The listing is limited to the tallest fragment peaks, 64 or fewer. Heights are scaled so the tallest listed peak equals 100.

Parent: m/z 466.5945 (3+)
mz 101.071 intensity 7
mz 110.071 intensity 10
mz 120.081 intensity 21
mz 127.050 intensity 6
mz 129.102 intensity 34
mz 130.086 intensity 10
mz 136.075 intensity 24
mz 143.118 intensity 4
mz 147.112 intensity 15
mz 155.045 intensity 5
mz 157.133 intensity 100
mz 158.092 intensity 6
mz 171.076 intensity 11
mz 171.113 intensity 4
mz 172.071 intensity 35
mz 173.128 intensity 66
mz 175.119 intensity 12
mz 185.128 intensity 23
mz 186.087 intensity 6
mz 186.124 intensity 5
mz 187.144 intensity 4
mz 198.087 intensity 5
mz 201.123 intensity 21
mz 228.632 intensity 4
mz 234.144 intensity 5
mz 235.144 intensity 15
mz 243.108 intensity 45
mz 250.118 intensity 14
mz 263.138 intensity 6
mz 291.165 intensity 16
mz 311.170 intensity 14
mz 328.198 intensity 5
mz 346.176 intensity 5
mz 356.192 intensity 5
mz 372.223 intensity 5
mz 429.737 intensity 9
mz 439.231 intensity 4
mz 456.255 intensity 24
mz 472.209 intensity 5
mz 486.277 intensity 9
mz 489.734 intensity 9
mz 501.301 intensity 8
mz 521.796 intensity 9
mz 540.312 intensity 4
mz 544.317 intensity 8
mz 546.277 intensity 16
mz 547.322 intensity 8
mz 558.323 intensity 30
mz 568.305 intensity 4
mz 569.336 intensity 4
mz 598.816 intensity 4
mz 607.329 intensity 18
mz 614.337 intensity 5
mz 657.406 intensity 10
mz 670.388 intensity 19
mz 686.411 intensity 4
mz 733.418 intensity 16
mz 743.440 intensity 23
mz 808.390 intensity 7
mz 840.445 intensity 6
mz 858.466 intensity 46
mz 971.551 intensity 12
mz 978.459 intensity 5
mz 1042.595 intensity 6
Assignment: ALGNAIDGKGPIGSK
Posterior probability: 0.99
Modifications: none
Precursor error: -4.1 ppm
Intensity explained: 56%
From protein: ATP synthase F(1) complex subunit alpha, mitochondrial (ATP5F1A, P25705)
Protein's organism: Homo sapiens
Order taken from the database: A1-L2, G3-N4, P11-I12
Assigned peaks: {"y1-H2O": 129.102, "y1-NH3": 130.086, "int. LG-CO": 143.118, "y1": 147.112, "a2": 157.133, "int. NA-CO": 158.092, "int. LG": 171.113, "int. GN": 172.071, "b2": 185.128, "int. NA": 186.087, "int. GK": 186.124, "y2": 234.144, "int. GNA": 243.108, "y3": 291.165, "a4": 328.198, "b4": 356.192, "y8++": 372.223, "y9++": 429.737, "y10++": 486.277, "y5": 501.301, "y11++": 521.796, "b6": 540.312, "y6": 558.323, "y13-NH3++": 598.816, "y13++": 607.329, "y7": 686.411, "y8": 743.440, "y9": 858.466, "y10": 971.551, "y11": 1042.595}

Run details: The origin of the sample is Homo sapiens. Conditions of this sample: material: liver tissue; method: LC-MS/MS, Q Exactive HF. MS2 fragmentation method: HCD.